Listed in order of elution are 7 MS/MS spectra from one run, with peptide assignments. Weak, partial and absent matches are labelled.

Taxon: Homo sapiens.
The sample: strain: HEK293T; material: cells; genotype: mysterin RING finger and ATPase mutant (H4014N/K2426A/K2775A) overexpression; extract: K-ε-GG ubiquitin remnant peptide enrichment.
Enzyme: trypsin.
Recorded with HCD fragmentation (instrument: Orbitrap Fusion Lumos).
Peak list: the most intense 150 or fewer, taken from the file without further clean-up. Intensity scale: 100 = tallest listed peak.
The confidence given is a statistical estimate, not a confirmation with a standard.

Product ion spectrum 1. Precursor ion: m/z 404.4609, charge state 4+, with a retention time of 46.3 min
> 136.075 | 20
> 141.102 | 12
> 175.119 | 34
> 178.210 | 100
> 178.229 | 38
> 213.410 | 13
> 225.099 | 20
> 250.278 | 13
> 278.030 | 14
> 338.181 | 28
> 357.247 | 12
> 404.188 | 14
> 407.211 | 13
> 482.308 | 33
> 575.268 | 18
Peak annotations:
- y1, 175.119
- y3, 407.211
- b2, 225.099
- b3, 338.181
- y5-NH3, 575.268
Top candidate: SHIMAAK(gg)AVANTMR, probability 90%
Molecular formula: C66H115N23O20S2
Mass error: +0.9 ppm
Residues whose order the peaks leave open: S1-H2, M4-N11, T12-M13

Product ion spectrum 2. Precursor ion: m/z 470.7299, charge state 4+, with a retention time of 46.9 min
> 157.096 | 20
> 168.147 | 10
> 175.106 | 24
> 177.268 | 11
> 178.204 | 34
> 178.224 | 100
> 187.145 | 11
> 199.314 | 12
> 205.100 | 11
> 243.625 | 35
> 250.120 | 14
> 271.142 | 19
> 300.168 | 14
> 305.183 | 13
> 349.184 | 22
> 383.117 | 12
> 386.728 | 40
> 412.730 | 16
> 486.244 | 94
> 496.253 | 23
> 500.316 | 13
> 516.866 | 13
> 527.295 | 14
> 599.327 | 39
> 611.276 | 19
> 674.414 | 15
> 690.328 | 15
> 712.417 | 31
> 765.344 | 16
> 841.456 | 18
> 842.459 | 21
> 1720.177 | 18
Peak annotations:
- y3, 349.184
- y4, 486.244
- y4(2+), 243.625
- y5, 599.327
- y5(2+), 300.168
- y6, 712.417
- y7, 841.456
- a2, 175.106
Top candidate: TTGK(gg)MENYELIHSSR, probability 90%
Molecular formula: C78H126N24O28S
Mass error: +0.6 ppm
Residues whose order the peaks leave open: T1-Y8, S13-R15

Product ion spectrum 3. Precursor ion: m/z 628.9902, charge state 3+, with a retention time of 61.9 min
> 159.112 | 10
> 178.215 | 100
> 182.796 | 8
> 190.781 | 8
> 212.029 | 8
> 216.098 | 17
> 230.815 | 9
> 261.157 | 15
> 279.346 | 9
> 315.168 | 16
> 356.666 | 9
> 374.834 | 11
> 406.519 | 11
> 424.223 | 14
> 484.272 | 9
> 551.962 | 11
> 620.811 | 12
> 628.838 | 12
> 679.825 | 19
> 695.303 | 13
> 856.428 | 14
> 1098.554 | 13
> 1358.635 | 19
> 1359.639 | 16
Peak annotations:
- y2, 261.157
- y3, 424.223
- y7, 856.428
- y8, 1098.554
- y10, 1358.635
- y10(2+), 679.825
- b3, 315.168
- a2, 159.112
- y10+i, 1359.639
Top candidate: VSQVIMEK(gg)STMLYNK, probability 90%
Molecular formula: C81H137N21O26S2
Mass error: +0.1 ppm
Residues whose order the peaks leave open: V1-Q3, V4-I5, M6-E7, S9-L12, N14-K15

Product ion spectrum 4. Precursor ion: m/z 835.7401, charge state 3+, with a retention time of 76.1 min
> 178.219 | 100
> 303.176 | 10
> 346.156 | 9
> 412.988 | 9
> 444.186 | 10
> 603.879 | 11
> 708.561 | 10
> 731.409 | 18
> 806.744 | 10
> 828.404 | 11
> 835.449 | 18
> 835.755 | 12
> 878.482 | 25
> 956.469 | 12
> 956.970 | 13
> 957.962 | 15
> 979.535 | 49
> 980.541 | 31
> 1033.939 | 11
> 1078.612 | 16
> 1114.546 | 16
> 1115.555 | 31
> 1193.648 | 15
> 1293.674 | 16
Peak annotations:
- y2, 303.176
- y5, 731.409
- y6, 878.482
- y7, 979.535
- y8, 1078.612
- y10, 1293.674
- y13(2+), 828.404
- y7+i, 980.541
Top candidate: SSGTFLSGLSDC(cam)TNVTFSK(gg)VQR, probability 90%
Molecular formula: C105H169N31O38S
Mass error: +0.8 ppm
Residues whose order the peaks leave open: S1-L9, S10-C12, T13-N14, S18-V20, Q21-R22

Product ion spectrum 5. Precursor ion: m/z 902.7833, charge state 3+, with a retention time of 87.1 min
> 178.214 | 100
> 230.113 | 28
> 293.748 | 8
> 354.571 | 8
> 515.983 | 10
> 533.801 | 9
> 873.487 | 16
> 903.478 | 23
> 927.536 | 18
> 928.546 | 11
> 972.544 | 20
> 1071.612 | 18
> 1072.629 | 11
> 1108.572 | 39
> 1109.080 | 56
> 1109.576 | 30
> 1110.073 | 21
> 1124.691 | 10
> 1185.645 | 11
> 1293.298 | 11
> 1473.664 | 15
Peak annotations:
- y6, 873.487
- y7, 972.544
- y8, 1071.612
Top candidate: KVEEVLEEEEEEYVVEK(gg)VLDR, probability 60%

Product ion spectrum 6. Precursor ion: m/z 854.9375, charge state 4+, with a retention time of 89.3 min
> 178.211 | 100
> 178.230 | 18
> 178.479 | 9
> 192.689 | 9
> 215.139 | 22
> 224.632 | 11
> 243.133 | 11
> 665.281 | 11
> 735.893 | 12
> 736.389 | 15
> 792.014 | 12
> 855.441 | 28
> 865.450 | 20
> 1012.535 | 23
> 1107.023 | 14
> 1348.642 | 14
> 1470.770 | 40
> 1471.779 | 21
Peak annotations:
- y6, 865.450
- y11, 1470.770
- y11(2+), 735.893
- b2, 243.133
- a2, 215.139
- y11(2+)+i, 736.389
- y11+i, 1471.779
Top candidate: LEAEGVPEVSEKYEISSVPTFLFFK(gg)NSQK, probability 55%

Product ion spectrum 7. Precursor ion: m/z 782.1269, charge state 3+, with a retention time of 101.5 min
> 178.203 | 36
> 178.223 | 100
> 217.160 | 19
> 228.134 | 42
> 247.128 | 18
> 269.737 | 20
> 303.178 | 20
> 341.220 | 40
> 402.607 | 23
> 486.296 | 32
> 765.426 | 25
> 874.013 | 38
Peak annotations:
- y4, 486.296
- y14(2+), 874.013
- b2, 228.134
- b3, 341.220
Top candidate: VQLISGPPAK(gg)LLLIDWPELK, probability 40% or VQLISGPPAKLLLIDWPELK(gg), probability 20%
The peaks do not settle the modification site.